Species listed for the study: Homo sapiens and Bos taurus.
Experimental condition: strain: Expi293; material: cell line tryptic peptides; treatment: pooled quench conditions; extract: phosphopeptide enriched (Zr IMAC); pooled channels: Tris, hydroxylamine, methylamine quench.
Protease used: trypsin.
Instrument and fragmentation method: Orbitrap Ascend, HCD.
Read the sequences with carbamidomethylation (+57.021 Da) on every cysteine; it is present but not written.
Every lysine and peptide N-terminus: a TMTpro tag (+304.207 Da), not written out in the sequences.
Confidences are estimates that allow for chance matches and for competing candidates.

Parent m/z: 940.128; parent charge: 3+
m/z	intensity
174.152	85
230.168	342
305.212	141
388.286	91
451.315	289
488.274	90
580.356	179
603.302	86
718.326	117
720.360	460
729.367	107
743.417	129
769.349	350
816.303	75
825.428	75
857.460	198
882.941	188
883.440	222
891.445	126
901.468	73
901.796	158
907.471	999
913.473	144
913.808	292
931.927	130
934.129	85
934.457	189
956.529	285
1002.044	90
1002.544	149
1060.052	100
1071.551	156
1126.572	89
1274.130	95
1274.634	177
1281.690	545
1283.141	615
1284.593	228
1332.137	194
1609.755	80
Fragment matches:
y1 +K	451.315
y2 +E	580.356
y3 +Y	743.417
y4 +N	857.460
y5 +V	956.529
y6 +D	1071.551
y8 +PI	1281.690
y12^2+	1002.044
b5	816.303
b9^2+	769.349
b12^2+ +PID	931.927
b3-H3PO4	488.274
b4-H3PO4	603.302
b5-H3PO4	718.326
b9-H3PO4^2+	720.360
b11-H3PO4^2+	825.428
b12-H3PO4^2+	882.941
p-H3PO4^3+	907.471
p-H2O^3+	934.129
p-NH3^3+	934.457
cleaved tag	305.212
b12-H3PO4^2+ isotope	883.440
y12^2+ isotope	1002.544
Best match: GGS[+79.9663]DDSSKDPIDVNYEK
Assignment confidence: 99%
Also possible: none close
Chemical formula: C99[13C]21H192N23[15N]6O45P
Cleavages seen: 8 of 16